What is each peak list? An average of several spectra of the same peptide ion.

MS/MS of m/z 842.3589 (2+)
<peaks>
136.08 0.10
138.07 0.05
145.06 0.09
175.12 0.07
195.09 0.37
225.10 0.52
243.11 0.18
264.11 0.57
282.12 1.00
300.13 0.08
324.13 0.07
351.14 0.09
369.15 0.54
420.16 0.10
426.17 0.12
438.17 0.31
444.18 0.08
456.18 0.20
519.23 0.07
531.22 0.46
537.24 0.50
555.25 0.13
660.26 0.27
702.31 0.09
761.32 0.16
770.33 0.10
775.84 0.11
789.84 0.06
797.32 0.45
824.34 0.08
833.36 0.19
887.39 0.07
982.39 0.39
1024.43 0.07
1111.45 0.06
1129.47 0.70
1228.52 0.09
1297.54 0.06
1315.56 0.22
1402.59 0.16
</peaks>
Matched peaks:
b3 282.12
y11 1129.47
b3-H2O 264.11
b4 369.15
y2-H2O 225.10
b6-H2O 537.24
y6 531.22
y8 797.32
y10 982.39
internal-GH 195.09
b5-H2O 438.17
y7 660.26
y13 1315.56
b5 456.18
p-H2O++ 833.36
y2 243.11
y14 1402.59
y15-H2O++ 761.32
b6 555.25
y5-H2O 426.17
y15++ 770.33
b7 702.31
b4-H2O 351.14
y12 1228.52
b2 145.06
y5 444.18
y3 300.13
b9 887.39
b13 1297.54
y11-H2O 1111.45
b16++ 789.84
Possible peptides: {"SGHSSVFGQHESGSGHS": "99%"}
Protein's organism: Homo sapiens | Order taken from the database: S1-G2, G8-Q9

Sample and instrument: Species of origin: Homo sapiens. MS/MS fragmentation: HCD.